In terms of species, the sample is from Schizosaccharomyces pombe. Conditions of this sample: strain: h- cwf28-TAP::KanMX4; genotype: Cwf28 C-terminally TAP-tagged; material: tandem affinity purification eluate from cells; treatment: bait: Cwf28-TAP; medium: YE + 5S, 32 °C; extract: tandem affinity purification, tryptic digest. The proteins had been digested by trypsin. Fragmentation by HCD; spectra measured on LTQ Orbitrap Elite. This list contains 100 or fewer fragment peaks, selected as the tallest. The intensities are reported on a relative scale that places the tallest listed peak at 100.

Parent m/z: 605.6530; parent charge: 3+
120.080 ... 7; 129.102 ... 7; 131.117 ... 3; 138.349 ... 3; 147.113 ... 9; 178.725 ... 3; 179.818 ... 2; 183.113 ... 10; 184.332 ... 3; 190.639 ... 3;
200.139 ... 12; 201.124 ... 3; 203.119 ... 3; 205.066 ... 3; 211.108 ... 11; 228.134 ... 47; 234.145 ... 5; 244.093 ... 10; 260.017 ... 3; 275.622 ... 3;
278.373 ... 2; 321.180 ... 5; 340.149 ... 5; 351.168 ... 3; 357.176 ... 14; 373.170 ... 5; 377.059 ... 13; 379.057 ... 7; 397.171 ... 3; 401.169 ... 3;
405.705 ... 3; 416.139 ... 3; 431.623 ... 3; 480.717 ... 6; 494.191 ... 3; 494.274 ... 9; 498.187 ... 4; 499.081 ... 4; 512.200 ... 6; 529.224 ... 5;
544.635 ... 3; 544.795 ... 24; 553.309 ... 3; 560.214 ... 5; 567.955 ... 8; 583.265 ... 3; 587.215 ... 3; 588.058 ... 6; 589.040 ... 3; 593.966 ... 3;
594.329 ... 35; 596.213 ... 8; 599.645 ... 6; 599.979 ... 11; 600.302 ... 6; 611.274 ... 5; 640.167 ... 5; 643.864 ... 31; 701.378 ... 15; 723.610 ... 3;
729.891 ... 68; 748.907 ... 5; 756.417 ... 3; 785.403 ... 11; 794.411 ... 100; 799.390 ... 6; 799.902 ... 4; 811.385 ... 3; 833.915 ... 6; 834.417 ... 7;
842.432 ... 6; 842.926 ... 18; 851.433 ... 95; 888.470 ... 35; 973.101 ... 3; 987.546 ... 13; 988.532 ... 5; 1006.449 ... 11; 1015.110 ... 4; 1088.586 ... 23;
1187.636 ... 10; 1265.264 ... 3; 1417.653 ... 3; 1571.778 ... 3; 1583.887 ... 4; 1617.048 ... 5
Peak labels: y15²⁺ = 794.411 | y16²⁺ = 851.433 | y14²⁺ = 729.891 | b2 = 228.134 | y11²⁺ = 594.329 | y8 = 888.470 | y12²⁺ = 643.864 | y10²⁺ = 544.795 | y10 = 1088.586 | y16-NH3²⁺ = 842.926 | y13²⁺ = 701.378 | b3 = 357.176 | y9 = 987.546 | a2 = 200.139 | b2-NH3 = 211.108 | y15-H2O²⁺ = 785.403 | parent-NH3³⁺ = 599.979 | int VT-H2O = 183.113 | int NE = 244.093 | y1 = 147.113 | y9²⁺ = 494.274 | y16³⁺ = 567.955 | y1-H2O = 129.102 | y16-H2O²⁺ = 842.432 | b5-NH3 = 512.200 | parent-H2O³⁺ = 599.645 | y2 = 234.145 | b3-NH3 = 340.149 | b5 = 529.224 | b6-NH3 = 611.274 | b4-NH3 = 397.171 | int EGDV = 401.169 | b8-NH3 = 811.385 | int NEGD = 416.139 | int VT = 201.124
Top hit: INEGDVVTVGQCRPLSK, probability 0.99
PTMs: none | Cleavages seen: 11 of 16 | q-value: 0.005 | Source protein: Small ribosomal subunit protein uS17A (rps1101, P0CT73) | Order not shown by the fragments: G10-L15